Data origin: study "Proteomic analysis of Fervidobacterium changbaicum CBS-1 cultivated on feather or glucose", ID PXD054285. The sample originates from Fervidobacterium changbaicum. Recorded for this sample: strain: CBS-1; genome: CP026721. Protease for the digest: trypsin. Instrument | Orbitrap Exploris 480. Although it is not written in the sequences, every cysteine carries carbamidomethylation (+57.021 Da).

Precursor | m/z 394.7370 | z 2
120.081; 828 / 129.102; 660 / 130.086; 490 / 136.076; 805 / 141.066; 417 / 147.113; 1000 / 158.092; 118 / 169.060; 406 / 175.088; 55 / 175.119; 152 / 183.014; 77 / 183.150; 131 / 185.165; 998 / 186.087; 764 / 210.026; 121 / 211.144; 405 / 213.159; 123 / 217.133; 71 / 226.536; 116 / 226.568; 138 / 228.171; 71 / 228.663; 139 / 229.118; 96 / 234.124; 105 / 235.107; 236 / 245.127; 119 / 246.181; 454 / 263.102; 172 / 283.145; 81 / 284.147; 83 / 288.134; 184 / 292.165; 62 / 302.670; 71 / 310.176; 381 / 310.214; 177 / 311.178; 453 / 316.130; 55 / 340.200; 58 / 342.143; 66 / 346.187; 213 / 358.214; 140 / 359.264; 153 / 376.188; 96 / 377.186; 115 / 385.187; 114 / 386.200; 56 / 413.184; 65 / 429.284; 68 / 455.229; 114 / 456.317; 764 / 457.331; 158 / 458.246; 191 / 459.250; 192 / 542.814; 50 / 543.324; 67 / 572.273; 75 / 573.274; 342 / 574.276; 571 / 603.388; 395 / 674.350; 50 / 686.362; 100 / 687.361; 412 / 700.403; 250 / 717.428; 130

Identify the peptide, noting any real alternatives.
ANFPLVK
Assignment confidence: firm

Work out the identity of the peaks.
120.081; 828 Imm-F / 129.102; 660 y1-H2O / 130.086; 490 y1-NH3 / 136.076; 805 unassigned / 141.066; 417 unassigned / 147.113; 1000 y1 / 158.092; 118 a2 / 169.060; 406 b2-NH3 / 175.088; 55 unassigned / 175.119; 152 unassigned / 183.014; 77 unassigned / 183.150; 131 unassigned / 185.165; 998 unassigned / 186.087; 764 b2 / 210.026; 121 unassigned / 211.144; 405 unassigned / 213.159; 123 unassigned / 217.133; 71 unassigned / 226.536; 116 unassigned / 226.568; 138 unassigned / 228.171; 71 y2-H2O / 228.663; 139 y4^2 / 229.118; 96 unassigned / 234.124; 105 unassigned / 235.107; 236 unassigned / 245.127; 119 unassigned / 246.181; 454 y2 / 263.102; 172 unassigned / 283.145; 81 unassigned / 284.147; 83 unassigned / 288.134; 184 unassigned / 292.165; 62 unassigned / 302.670; 71 unassigned / 310.176; 381 unassigned / 310.214; 177 int PLV / 311.178; 453 unassigned / 316.130; 55 b3-NH3 / 340.200; 58 unassigned / 342.143; 66 unassigned / 346.187; 213 unassigned / 358.214; 140 int FPL / 359.264; 153 y3 / 376.188; 96 unassigned / 377.186; 115 unassigned / 385.187; 114 unassigned / 386.200; 56 unassigned / 413.184; 65 b4-NH3 / 429.284; 68 unassigned / 455.229; 114 unassigned / 456.317; 764 y4 / 457.331; 158 unassigned / 458.246; 191 unassigned / 459.250; 192 unassigned / 542.814; 50 unassigned / 543.324; 67 unassigned / 572.273; 75 unassigned / 573.274; 342 unassigned / 574.276; 571 unassigned / 603.388; 395 y5 / 674.350; 50 unassigned / 686.362; 100 unassigned / 687.361; 412 unassigned / 700.403; 250 y6-NH3 / 717.428; 130 y6

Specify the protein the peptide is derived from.
Polyamine aminopropyltransferase (speE, A0ABX5QSI4), residues 219 to 225.

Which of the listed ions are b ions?
b2.

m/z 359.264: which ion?
The signal at m/z 359.264 corresponds to y3, namely the last 3 residues (LVK), charge 1+.

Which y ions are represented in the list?
y1, y2, y3, y4, y5 and y6.